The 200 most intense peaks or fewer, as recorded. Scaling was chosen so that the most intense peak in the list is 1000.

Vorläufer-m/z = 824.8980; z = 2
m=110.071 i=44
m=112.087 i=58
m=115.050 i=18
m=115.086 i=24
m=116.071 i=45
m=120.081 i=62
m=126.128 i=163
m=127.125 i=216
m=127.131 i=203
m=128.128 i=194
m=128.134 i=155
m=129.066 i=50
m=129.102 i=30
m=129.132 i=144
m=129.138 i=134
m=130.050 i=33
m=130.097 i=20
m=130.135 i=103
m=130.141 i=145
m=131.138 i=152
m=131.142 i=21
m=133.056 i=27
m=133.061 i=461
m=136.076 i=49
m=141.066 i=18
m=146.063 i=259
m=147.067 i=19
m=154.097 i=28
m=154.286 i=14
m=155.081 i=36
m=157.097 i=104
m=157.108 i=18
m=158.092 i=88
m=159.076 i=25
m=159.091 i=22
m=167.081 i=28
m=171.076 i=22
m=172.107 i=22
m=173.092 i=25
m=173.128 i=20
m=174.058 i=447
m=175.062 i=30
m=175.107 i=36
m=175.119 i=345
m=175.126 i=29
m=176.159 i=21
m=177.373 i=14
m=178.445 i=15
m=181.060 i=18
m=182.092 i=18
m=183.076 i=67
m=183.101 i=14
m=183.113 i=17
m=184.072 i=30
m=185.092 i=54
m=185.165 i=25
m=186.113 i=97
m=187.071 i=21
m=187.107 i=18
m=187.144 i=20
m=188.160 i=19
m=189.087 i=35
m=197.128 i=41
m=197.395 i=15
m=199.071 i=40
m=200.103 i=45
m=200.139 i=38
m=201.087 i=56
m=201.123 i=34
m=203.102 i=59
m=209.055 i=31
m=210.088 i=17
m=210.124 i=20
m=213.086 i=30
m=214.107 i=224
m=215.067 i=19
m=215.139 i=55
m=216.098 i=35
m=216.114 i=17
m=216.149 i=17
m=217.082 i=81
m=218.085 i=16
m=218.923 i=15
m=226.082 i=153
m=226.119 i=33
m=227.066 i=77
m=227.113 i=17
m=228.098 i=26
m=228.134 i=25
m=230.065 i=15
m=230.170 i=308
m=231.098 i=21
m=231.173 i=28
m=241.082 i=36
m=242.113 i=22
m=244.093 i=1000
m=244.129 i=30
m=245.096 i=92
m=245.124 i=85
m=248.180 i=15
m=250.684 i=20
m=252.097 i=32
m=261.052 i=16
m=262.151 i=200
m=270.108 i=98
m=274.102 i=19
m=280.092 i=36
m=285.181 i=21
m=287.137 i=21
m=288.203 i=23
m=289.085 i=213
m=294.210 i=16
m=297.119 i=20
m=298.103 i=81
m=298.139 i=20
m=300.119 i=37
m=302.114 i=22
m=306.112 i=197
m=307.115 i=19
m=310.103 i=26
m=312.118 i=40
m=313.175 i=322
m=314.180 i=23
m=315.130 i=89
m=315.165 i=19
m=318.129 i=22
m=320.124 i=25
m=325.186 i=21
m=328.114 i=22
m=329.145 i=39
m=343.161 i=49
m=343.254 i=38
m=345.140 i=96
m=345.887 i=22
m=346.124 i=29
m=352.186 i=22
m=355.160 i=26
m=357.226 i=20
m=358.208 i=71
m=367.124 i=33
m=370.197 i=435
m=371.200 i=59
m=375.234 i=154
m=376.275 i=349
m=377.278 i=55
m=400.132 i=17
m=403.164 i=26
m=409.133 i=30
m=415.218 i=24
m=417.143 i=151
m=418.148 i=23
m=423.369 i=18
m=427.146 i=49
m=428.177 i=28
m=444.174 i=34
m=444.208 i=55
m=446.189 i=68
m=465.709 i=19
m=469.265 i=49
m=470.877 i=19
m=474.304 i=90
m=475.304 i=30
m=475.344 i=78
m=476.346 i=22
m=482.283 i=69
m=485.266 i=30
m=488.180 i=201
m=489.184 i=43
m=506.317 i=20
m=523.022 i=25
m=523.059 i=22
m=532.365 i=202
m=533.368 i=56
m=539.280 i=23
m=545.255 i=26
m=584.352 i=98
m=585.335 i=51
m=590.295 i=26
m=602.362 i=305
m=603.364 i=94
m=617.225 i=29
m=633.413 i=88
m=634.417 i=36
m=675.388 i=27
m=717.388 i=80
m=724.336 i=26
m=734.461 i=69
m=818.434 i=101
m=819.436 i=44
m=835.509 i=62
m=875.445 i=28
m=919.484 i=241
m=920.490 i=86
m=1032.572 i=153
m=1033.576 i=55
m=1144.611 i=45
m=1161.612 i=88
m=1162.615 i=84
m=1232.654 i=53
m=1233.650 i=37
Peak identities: 112.087 imm. R-NH3 | 126.128 reporter | 127.125 reporter | 127.131 reporter | 128.128 reporter | 128.134 reporter | 129.132 reporter | 129.138 reporter | 130.135 reporter | 130.141 reporter | 131.138 reporter | 131.142 reporter | 146.063 a1 | 147.067 a1 13C | 157.108 y1-H2O | 158.092 y1-NH3 | 174.058 b1 | 175.062 b1 13C | 175.119 y1 | 245.124 y2-NH3 | 262.151 y2 | 289.085 b2 | 300.119 internal TTD-H2O | 315.130 internal DQA | 318.129 internal TTD | 329.145 internal QAE | 343.161 internal DQV | 345.140 internal TDQ | 357.226 y3-H2O | 358.208 y3-NH3 | 375.234 y3 | 415.218 internal AELT | 417.143 b3 | 418.148 b3 13C | 444.174 internal DQAE | 444.208 internal TDQV | 446.189 internal TTDQ | 474.304 y4 | 475.304 y4 13C | 488.180 b4 | 489.184 b4 13C | 584.352 y5-H2O | 585.335 y5-NH3 | 602.362 y5 | 603.364 y5 13C | 617.225 b5 | 717.388 y6 | 818.434 y7 | 819.436 y7 13C | 919.484 y8 | 920.490 y8 13C | 1032.572 y9 | 1033.576 y9 13C | 1161.612 y10 | 1162.615 y10 13C | 1232.654 y11 | 1233.650 y11 13C
Candidate sequences: {"(ac)-MDQAELTTDQVLSR": "confident, 99%"}
Mods: acetylation on the N-terminus; Chemical formula: C67H113N19O27S; Precursor mass error: +2.5 ppm; Intensity explained: 44%; Backbone bonds with an ion: 13 of 13; Source protein: V-type proton ATPase subunit H (KIW84_042760, A0A9D5AQX7); Position in protein: 1-14; Order taken from the database: none

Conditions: The sample was prepared from Lathyrus oleraceus subsp. oleraceus. Sample conditions: material: seed protein isolate. Cleavage enzyme: trypsin. Acquired on Q Exactive with HCD.